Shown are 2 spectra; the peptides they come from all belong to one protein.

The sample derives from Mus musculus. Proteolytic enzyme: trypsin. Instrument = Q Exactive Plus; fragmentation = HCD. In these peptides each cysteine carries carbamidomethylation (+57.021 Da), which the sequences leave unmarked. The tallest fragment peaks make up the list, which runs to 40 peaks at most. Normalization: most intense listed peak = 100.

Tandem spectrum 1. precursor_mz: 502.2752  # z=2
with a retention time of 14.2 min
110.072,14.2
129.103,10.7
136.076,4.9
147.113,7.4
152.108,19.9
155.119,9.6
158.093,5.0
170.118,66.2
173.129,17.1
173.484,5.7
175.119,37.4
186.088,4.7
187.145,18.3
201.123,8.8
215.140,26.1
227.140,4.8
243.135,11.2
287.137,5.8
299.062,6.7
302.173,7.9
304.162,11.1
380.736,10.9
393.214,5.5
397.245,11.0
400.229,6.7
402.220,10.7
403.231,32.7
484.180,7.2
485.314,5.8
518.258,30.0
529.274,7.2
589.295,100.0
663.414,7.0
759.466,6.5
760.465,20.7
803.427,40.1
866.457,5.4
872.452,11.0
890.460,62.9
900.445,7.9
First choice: LSK[+86.0368]ADVER, 0.90
Peak labels:
* 589.295 = y5
* 890.460 = y7
* 803.427 = y6
* 175.119 = y1
* 403.231 = y3
* 518.258 = y4
* 173.129 = a2
* 304.162 = y2
* 872.452 = y7-H2O
* 397.245 = b3-H2O
* 402.220 = y6++
* 201.123 = b2
* 302.173 = SK[+86.0368] internal
* 287.137 = y2-NH3
* 393.214 = y6-H2O++
* 158.093 = y1-NH3

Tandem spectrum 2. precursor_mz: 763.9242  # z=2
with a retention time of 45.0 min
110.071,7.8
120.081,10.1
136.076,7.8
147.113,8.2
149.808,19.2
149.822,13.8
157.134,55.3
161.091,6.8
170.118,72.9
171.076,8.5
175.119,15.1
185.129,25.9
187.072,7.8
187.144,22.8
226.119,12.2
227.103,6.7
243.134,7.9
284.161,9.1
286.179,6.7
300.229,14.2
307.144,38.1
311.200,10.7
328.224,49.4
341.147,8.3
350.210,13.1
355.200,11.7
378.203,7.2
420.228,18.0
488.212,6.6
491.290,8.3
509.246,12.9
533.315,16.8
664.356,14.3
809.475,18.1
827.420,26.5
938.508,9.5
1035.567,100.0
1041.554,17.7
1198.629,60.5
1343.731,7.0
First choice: AITSLK[+86.0368]YMLLCK, 0.90
Peak labels:
* 157.134 = a2
* 307.144 = y2
* 827.420 = y6
* 185.129 = b2
* 420.228 = y3
* 1041.554 = y7
* 533.315 = y4
* 664.356 = y5
* 509.246 = K[+86.0368]YM internal
* 355.200 = b4-H2O
* 491.290 = LK[+86.0368]Y internal
* 147.113 = y1
* 136.076 = imm. Y
* 286.179 = b3

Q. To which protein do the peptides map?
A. 26S proteasome non-ATPase regulatory subunit 11 (Psmd11, Q8BG32).

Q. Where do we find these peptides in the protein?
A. AITSLKYMLLCK (247-258), LSKADVER (356-363).

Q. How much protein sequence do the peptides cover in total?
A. The sequence coverage is 20 of 422 residues, equal to 5%.